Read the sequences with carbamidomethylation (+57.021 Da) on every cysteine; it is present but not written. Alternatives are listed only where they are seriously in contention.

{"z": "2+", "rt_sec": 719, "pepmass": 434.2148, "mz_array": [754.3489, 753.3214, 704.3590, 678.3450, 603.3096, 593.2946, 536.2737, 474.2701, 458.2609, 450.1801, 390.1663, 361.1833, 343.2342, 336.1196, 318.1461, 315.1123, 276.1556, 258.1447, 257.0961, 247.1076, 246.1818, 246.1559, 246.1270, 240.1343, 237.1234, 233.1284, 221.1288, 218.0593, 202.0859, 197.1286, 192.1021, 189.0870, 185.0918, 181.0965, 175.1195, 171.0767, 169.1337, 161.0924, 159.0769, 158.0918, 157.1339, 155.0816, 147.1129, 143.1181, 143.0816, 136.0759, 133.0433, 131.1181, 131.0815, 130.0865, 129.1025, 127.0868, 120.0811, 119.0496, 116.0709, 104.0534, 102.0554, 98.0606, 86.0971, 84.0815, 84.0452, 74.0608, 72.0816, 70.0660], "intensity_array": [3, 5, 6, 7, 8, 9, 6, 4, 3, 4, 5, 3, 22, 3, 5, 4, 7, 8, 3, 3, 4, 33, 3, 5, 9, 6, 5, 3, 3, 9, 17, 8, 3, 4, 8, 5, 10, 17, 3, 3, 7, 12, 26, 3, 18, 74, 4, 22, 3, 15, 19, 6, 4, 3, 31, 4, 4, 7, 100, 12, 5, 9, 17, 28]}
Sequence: YTEIDAR
Confidence in the match: 0.99
Mods: none
Formula: C37H58N10O14
Monoisotopic mass: 866.4134 Da
Mass error: +1.9 ppm
Explained intensity: 38%
Protein match: CRIB domain-containing protein (CDC42EP1, A0ABI7ZFK7)
Position in protein: 465-471
Measured neutral mass: 866.415 Da
Residues the ladder does not order: none
Matched peaks: 175.1195 is y1 | 246.1559 is y2 | 361.1833 is y3 | 474.2701 is y4 | 603.3096 is y5 | 704.3590 is y6 | 158.0918 is y1-NH3 | 247.1076 is b2-H2O | 237.1234 is a2 | 74.0608 is immonium T | 84.0452 is immonium E-H2O | 86.0971 is immonium L/I | 102.0554 is immonium E | 136.0759 is immonium Y

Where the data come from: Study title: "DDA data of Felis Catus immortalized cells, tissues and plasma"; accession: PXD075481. The sample was obtained from Felis catus. Sample conditions: material: brain tissue; health: healthy. Proteins were cut into peptides with trypsin. Acquisition: HCD on Q Exactive HF.